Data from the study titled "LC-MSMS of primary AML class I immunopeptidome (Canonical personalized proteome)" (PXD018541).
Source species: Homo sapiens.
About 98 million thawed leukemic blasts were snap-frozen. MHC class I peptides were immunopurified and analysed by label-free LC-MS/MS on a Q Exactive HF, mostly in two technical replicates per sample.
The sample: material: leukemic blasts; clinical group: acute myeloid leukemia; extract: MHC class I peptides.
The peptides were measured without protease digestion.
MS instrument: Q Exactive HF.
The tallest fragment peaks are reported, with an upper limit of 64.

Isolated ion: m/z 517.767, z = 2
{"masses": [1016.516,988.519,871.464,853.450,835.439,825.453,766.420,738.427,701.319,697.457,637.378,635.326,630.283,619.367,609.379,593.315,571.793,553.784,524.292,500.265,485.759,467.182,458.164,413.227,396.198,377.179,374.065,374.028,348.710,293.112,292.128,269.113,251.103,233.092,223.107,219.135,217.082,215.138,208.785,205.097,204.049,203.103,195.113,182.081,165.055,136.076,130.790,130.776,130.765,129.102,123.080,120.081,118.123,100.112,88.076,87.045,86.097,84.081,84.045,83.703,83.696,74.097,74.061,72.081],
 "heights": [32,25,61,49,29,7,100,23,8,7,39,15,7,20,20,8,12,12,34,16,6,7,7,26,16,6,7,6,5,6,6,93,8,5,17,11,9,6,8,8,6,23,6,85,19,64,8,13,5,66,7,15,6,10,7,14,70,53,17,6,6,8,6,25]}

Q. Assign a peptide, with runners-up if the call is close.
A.
1) [-17.0265]-QQRKLESY (confidence 99%)

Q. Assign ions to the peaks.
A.
84.045 → a1+
84.081 → imm K-NH3
86.097 → imm L/I
136.076 → imm Y
182.081 → y1+
217.082 → internal ES
251.103 → y2-H2O+
269.113 → y2+
396.198 → b3+
524.292 → b4+
609.379 → a5+
619.367 → b5-H2O+
637.378 → b5+
738.427 → a6+
766.420 → b6+
825.453 → a7+
835.439 → b7-H2O+
853.450 → b7+

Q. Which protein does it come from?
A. Terminal nucleotidyltransferase 5A (TENT5A, Q96IP4), residues 332 to 339.

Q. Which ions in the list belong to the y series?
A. y1 and y2.

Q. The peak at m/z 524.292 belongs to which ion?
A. Peak at m/z 524.292, assigned b4+: the first 4 residues (QQRK), charge 1+.